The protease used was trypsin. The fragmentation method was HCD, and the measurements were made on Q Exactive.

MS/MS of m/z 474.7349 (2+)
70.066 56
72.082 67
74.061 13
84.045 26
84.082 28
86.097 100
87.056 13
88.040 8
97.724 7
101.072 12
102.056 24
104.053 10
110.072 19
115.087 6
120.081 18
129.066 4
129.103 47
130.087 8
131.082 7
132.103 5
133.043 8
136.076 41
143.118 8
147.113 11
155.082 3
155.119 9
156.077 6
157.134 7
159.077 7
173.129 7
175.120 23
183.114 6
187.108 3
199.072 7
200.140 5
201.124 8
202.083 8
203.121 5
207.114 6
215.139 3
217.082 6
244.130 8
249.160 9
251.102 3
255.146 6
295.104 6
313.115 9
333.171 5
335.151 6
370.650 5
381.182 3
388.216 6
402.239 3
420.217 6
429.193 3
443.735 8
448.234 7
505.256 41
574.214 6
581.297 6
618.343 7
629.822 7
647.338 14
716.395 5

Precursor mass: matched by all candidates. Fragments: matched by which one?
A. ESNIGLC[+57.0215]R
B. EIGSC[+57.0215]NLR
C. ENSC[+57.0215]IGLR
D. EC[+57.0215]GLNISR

Option A. In terms of matched b and y ions, the counts are 6 for A, 2 for B, 2 for C and 1 for D.

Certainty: 99%
Annotated peaks: [(175.120, "y1"), (335.151, "y2"), (448.234, "y3"), (505.256, "y4"), (618.343, "y5"), (217.082, "b2"), (199.072, "b2-H2O"), (313.115, "b3-H2O"), (102.056, "a1"), (84.045, "immonium E-H2O"), (86.097, "immonium L/I"), (87.056, "immonium N"), (133.043, "immonium C(cam)")]